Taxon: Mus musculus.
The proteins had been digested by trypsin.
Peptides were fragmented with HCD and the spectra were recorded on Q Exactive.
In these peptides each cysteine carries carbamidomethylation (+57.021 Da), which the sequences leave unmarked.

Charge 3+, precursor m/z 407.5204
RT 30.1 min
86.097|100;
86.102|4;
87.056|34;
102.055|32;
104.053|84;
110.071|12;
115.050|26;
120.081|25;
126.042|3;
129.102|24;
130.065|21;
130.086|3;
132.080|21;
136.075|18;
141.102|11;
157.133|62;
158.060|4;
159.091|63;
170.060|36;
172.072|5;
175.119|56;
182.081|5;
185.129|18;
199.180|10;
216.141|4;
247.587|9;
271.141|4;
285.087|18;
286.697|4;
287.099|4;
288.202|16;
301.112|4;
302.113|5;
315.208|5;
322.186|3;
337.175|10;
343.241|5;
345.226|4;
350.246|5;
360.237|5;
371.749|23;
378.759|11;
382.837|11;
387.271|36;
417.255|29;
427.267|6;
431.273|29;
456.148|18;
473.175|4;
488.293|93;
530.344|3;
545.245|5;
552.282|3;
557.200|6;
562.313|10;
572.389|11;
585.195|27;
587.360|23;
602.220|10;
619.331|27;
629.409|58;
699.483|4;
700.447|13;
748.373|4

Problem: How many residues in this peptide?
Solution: Its length is 9 residues.

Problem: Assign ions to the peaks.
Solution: 175.119 y1, 417.255 y2, 488.293 y3, 619.331 y4, 748.373 y5, 302.113 b2, 473.175 b4, 602.220 b5, 456.148 b4-NH3, 585.195 b5-NH3, 287.099 int. DGN, 301.112 int. GNE, 87.056 N immonium, 102.055 E immonium, 104.053 M immonium, 159.091 W immonium

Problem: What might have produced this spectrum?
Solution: WDGNEMAK[+114.0429]R
Confidence: high

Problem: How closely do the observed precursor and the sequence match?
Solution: Computed m/z 407.5207, giving -0.8 ppm error.

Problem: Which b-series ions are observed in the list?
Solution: b2, b4 and b5.